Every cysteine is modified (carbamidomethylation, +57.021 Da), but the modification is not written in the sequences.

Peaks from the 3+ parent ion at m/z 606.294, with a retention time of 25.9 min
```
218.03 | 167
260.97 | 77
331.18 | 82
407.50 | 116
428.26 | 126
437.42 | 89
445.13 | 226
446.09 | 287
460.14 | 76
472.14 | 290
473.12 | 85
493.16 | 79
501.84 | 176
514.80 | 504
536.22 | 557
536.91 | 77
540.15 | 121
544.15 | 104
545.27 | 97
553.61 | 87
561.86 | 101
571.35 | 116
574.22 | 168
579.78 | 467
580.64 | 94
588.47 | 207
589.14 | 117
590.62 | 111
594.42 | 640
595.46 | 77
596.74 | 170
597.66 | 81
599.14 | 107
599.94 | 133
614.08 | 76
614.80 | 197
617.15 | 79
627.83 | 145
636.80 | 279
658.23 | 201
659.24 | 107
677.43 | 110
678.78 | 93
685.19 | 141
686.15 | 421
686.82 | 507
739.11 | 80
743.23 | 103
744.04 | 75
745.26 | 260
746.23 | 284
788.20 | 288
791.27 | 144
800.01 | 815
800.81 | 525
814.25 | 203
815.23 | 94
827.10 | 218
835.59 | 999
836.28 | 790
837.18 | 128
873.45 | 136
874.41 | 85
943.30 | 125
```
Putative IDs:
- RQAEEAEEQSNVN[Deamidated]LAK (45%)
- RQAEEAEEQSNVNLAK selected as M+1 (30%)
- RQAEEAEEQSN[Deamidated]VNLAK (15%)
Precursor neutral mass: 1815.860 Da
Interpreted peaks (first sequence): b15^2 835.59, b14^2 800.01, b9^2 536.22, b10^2 579.78, b12^2 686.15, b8^2 472.14, y4 446.09, y7 746.23, b11^2 636.80, b7 814.25, y2 218.03, b11-H2O^2 627.83, b6 685.19, b8 943.30, b7 M+1 815.23, y3 331.18, y9-H2O^2 493.16, b5 614.08

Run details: The proteins were cleaved with trypsin. Peptides were fragmented with CID. Fragment masses are of low resolution, good to about 0.5 m/z.